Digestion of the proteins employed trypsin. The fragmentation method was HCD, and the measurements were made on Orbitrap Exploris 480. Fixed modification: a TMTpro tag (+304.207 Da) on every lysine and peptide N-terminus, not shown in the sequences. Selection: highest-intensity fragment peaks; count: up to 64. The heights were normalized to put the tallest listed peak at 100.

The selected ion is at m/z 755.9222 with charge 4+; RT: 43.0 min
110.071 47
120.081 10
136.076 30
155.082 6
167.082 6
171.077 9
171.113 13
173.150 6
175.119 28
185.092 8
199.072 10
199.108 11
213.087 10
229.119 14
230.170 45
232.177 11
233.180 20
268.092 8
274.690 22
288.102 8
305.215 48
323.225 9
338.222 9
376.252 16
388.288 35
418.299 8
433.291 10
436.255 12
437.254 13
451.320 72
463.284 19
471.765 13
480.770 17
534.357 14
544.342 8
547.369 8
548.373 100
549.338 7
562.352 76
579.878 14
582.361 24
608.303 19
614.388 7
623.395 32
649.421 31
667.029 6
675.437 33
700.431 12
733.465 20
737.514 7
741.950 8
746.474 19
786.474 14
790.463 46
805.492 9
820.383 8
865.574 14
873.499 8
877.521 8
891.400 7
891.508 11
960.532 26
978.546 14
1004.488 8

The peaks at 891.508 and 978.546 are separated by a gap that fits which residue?
With a residue mass of 87.032, serine (S) matches the gap of 87.038.

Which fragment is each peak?
y2 548.373; b3 562.352; y1 451.320; intact tag 305.215; b5 790.463; b4 675.437; y3 649.421; b7-H2O 960.532; y2++ 274.690; y8++ 733.465; b2 463.284; b1 376.252; LD internal 229.119; b7 978.546; a3 534.357; TP-CO internal 171.113; b6 891.508; TP internal 199.108; y10++ 805.492; b3-H2O 544.342; SP internal 185.092; y12++ 877.521; b6-H2O 873.499; SP-H2O internal 167.082

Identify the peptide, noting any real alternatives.
ASVLDTSMSAGSGSPSKTVTPK (99%)

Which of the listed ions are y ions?
y1, y2, y3, y8, y10 and y12.

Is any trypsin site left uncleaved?
missed=1; after K17.

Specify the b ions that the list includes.
b1, b2, b3, b4, b5, b6 and b7.